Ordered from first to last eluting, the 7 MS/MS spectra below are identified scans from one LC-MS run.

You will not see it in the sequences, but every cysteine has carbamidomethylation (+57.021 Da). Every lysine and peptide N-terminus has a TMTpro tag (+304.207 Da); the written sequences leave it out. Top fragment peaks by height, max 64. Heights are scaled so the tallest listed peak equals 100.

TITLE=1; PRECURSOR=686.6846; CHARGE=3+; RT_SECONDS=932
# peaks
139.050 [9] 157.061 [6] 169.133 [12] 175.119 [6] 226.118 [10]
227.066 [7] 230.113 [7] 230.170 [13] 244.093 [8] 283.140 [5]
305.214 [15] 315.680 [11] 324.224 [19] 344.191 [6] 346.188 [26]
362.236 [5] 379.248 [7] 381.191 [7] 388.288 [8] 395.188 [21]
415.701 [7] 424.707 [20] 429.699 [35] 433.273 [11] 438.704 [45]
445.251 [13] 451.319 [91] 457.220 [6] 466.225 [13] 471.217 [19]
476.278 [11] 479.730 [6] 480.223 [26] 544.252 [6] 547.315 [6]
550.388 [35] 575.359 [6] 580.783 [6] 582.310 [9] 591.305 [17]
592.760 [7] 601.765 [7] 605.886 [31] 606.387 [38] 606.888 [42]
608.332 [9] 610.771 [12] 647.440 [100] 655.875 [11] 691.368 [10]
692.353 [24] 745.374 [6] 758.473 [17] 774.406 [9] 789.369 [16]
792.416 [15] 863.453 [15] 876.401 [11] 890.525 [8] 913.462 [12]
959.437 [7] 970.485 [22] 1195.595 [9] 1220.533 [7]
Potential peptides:
* QNTGSAPQGPAYHGVNR - 0.90
Intensity explained: 14% | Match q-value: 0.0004 | Measured neutral mass: 2057.032 Da
Fragment annotation: y1 (175.119) | tag ion (305.214) | b1 (433.273) | y4 (445.251) | b2 (547.315) | y5 (582.310) | y6 (745.374) | b5-H2O (774.406) | b5 (792.416) | b6 (863.453) | y8 (913.462) | y9 (970.485) | y11 (1195.595)

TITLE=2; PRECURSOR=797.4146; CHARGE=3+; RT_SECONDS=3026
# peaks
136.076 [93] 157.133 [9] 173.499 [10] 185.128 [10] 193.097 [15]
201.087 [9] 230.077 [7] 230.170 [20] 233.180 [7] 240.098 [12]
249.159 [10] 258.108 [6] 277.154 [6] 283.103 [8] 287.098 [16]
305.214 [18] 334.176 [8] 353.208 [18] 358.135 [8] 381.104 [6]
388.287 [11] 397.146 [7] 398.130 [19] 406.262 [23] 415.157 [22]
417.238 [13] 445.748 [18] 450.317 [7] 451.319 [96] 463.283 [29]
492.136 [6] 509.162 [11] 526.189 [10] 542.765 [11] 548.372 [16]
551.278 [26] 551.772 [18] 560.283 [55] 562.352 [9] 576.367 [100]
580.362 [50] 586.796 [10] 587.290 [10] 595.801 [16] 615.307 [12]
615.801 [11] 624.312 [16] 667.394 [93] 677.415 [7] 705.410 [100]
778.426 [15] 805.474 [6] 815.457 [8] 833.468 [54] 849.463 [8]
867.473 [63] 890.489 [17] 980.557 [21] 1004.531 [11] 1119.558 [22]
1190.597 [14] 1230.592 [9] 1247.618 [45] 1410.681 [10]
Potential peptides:
* TGLEQGNDAGYLAESEK - 0.99
Intensity explained: 74% | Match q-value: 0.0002 | Measured neutral mass: 2389.222 Da
Fragment annotation: Y immonium (136.076) | internal LA-CO (157.133) | internal LA (185.128) | internal AE (201.087) | internal ND (230.077) | internal EQ-H2O (240.098) | internal YL-CO (249.159) | internal EQ (258.108) | internal YL (277.154) | internal GND (287.098) | tag ion (305.214) | internal GYL (334.176) | internal GNDA (358.135) | b1 (406.262) | internal QGND (415.157) | y1 (451.319) | b2 (463.283) | a3 (548.372) | y2-H2O (562.352) | b3 (576.367) | y2 (580.362) | y3 (667.394) | a4 (677.415) | b4 (705.410) | y4-H2O (778.426) | a5 (805.474) | b5-H2O (815.457) | b5 (833.468) | y5-H2O (849.463) | y5 (867.473) | b6 (890.489) | y6 (980.557) | b7 (1004.531) | b8 (1119.558) | b9 (1190.597) | b10-NH3 (1230.592) | b10 (1247.618) | b11 (1410.681)

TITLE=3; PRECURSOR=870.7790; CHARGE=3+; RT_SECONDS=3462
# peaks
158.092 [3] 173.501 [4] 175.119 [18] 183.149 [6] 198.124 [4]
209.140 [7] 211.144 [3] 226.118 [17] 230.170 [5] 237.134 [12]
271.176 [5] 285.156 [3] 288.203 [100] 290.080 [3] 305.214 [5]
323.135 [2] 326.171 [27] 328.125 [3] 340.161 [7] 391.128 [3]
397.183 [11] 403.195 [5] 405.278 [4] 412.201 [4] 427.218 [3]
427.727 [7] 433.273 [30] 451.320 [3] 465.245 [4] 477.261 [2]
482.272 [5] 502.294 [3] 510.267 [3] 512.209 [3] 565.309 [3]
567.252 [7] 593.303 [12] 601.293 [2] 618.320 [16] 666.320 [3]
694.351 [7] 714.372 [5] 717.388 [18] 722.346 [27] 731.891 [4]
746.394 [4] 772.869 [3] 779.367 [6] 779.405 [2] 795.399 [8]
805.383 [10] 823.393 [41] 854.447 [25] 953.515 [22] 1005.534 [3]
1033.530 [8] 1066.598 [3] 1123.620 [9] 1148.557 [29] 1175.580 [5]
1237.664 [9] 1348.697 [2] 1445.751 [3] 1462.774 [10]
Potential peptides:
* QCETPLDPQNGIVHVNTDIR - 0.99
Intensity explained: 88% | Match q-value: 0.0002 | Measured neutral mass: 2609.315 Da
Fragment annotation: y1-NH3 (158.092) | y1 (175.119) | internal PL-CO (183.149) | internal PQ-CO (198.124) | internal VH-CO (209.140) | internal PL (211.144) | internal PQ (226.118) | internal VH (237.134) | y2-NH3 (271.176) | internal NGI (285.156) | y2 (288.203) | internal CE (290.080) | tag ion (305.214) | internal PLD (326.171) | internal PQN (340.161) | internal CET (391.128) | internal PQNG (397.183) | a1 (405.278) | internal TPLD (427.218) | y7++ (427.727) | b1 (433.273) | y8++ (477.261) | internal PQNGI (510.267) | a2 (565.309) | b2 (593.303) | y5-NH3 (601.293) | y5 (618.320) | a3 (694.351) | y6 (717.388) | b3 (722.346) | y13++ (731.891) | a4 (795.399) | b4-H2O (805.383) | b4 (823.393) | y7 (854.447) | y8 (953.515) | a6 (1005.534) | b6 (1033.530) | y9 (1066.598) | y10 (1123.620) | b7 (1148.557) | y11 (1237.664) | y12-NH3 (1348.697) | y13-NH3 (1445.751) | y13 (1462.774)

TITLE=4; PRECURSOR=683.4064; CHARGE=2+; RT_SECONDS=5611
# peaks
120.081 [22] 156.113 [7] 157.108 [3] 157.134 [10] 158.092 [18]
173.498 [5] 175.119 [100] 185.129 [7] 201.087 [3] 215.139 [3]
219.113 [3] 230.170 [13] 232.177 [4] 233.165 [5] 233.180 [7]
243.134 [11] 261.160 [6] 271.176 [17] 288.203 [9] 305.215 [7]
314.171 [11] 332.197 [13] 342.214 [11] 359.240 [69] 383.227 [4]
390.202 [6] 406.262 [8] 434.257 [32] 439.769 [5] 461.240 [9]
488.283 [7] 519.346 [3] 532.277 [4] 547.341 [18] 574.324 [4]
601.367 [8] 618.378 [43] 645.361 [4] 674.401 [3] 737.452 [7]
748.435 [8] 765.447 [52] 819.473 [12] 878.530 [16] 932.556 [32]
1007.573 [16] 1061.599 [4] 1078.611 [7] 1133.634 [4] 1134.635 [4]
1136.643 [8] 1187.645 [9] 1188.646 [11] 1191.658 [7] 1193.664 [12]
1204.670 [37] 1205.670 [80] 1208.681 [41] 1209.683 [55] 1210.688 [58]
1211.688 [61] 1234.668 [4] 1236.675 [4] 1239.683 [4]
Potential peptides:
* ELAFLEALR - 0.99
Intensity explained: 57% | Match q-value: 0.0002 | Measured neutral mass: 1364.798 Da
Fragment annotation: F immonium (120.081) | y1-H2O (157.108) | internal LA-CO (157.134) | y1-NH3 (158.092) | y1 (175.119) | internal LA (185.129) | internal EA (201.087) | internal LE-CO (215.139) | internal AF (219.113) | internal FL-CO (233.165) | internal LE (243.134) | internal FL (261.160) | y2-NH3 (271.176) | y2 (288.203) | tag ion (305.215) | internal LEA (314.171) | internal LAF (332.197) | y3-NH3 (342.214) | y3 (359.240) | internal FLE (390.202) | a1 (406.262) | b1 (434.257) | internal AFLE (461.240) | y4 (488.283) | a2 (519.346) | b2 (547.341) | y5 (601.367) | b3 (618.378) | p-H2O++ (674.401) | a4 (737.452) | y6 (748.435) | b4 (765.447) | y7 (819.473) | b5 (878.530) | y8 (932.556) | b6 (1007.573) | b7 (1078.611)

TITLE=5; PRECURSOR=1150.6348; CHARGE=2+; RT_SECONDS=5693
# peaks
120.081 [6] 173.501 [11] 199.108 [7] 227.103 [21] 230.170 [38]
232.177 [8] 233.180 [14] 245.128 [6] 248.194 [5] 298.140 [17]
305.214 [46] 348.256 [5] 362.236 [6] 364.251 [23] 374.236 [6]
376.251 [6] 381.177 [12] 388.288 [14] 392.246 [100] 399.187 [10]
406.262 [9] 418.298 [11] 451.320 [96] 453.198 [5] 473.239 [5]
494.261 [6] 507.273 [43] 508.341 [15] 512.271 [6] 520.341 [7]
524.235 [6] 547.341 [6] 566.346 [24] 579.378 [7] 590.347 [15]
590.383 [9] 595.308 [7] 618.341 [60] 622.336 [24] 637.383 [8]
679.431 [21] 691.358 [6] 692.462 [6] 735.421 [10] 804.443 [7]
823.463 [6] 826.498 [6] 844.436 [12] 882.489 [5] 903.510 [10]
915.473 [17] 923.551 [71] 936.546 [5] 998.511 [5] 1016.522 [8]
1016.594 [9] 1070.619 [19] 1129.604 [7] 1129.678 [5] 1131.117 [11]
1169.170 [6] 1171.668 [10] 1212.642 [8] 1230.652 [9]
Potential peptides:
* SPEPEATLTFPFLDK - 0.99
Intensity explained: 64% | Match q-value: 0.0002 | Measured neutral mass: 2299.255 Da
Fragment annotation: F immonium (120.081) | internal PE-CO (199.108) | internal PE (227.103) | internal FP (245.128) | internal PEA (298.140) | tag ion (305.214) | a1 (364.251) | b1 (392.246) | internal PEAT (399.187) | y1 (451.320) | internal PEPE (453.198) | internal PFLD (473.239) | internal PEATL (512.271) | internal PEPEA (524.235) | y2 (566.346) | a3 (590.347) | b3 (618.341) | y3 (679.431) | y4 (826.498) | b5 (844.436) | b6 (915.473) | y5 (923.551) | b7-H2O (998.511) | b7 (1016.522) | y6 (1070.619) | b8 (1129.604) | y7 (1171.668) | b9-H2O (1212.642) | b9 (1230.652)

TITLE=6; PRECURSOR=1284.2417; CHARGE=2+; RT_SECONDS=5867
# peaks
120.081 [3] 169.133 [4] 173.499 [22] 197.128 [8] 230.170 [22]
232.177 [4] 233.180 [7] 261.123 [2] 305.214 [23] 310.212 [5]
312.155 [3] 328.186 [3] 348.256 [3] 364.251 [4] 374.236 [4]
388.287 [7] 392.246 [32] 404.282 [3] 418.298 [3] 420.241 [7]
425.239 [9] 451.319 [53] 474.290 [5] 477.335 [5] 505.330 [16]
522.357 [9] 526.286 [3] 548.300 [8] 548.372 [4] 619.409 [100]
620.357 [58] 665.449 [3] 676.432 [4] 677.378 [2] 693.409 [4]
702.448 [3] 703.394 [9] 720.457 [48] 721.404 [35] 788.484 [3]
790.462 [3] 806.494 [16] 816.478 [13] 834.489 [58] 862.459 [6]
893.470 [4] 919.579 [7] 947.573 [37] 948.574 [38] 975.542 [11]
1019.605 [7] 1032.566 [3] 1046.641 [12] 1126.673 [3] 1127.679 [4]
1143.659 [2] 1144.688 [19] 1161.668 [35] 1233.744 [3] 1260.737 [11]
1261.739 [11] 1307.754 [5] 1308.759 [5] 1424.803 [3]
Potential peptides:
* SIDTLIVDVYPVLDTPAK - 0.99
Intensity explained: 82% | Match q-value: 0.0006 | Measured neutral mass: 2566.469 Da
Fragment annotation: internal PV-CO (169.133) | internal PV (197.128) | internal YP (261.123) | tag ion (305.214) | internal PVL (310.212) | internal IVD (328.186) | a1 (364.251) | b1 (392.246) | internal PVLD (425.239) | y1 (451.319) | a2 (477.335) | b2 (505.330) | y2 (522.357) | internal PVLDT (526.286) | y3 (619.409) | b3 (620.357) | a4 (693.409) | y4-H2O (702.448) | b4-H2O (703.394) | y4 (720.457) | b4 (721.404) | a5 (806.494) | b5-H2O (816.478) | b5 (834.489) | a6 (919.579) | b6 (947.573) | y6 (948.574) | b7 (1046.641) | y8-H2O (1126.673) | y8-H2O 13C (1127.679) | b8-H2O (1143.659) | y8 (1144.688) | b8 (1161.668) | b9 (1260.737) | b9 13C (1261.739) | y9 (1307.754) | y9 13C (1308.759)

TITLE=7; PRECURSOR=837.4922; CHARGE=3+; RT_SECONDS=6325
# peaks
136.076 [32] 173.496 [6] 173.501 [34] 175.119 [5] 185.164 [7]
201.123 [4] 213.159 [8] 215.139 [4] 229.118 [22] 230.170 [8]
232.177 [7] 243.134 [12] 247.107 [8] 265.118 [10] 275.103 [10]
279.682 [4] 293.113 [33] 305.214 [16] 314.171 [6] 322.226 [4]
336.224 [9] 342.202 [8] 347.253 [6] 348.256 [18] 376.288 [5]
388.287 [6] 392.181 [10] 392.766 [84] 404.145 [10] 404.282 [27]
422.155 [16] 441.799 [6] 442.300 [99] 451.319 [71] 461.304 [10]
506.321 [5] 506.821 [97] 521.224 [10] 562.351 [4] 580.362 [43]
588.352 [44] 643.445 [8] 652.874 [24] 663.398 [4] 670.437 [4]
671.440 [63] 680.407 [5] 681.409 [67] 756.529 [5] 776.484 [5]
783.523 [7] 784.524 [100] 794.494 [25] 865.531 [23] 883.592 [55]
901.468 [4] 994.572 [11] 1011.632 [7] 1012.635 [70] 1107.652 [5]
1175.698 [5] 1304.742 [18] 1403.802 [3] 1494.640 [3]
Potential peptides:
* VGPLLVEYEVLEALTEK - 0.99
Intensity explained: 63% | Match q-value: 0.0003 | Measured neutral mass: 2509.455 Da
Fragment annotation: Y immonium (136.076) | internal LV-CO (185.164) | internal VE-CO (201.123) | internal LV (213.159) | internal LT (215.139) | internal VE (229.118) | internal LE (243.134) | internal EY-CO (265.118) | internal EY-H2O (275.103) | internal EY (293.113) | tag ion (305.214) | internal LEA (314.171) | internal LVE (342.202) | a1 (376.288) | internal VEY (392.181) | internal EYE-H2O (404.145) | b1 (404.282) | internal EYE (422.155) | y1 (451.319) | b2 (461.304) | internal VEYE (521.224) | y2-H2O (562.351) | y2 (580.362) | a4 (643.445) | y3-H2O (663.398) | b4 (671.440) | y3 (681.409) | a5 (756.529) | y4-H2O (776.484) | b5 (784.524) | y4 (794.494) | y5 (865.531) | b6 (883.592) | y6 (994.572) | b7 (1012.635) | y7 (1107.652) | b8 (1175.698) | b9 (1304.742) | b10 (1403.802)

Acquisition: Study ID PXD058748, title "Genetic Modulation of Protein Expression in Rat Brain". The sample analysed here came from Rattus norvegicus. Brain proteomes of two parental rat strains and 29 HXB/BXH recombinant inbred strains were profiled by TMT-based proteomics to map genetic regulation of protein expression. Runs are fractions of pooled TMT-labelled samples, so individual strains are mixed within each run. Cleavage enzyme: trypsin. Spectra were acquired by HCD fragmentation; the instrument was Orbitrap Fusion.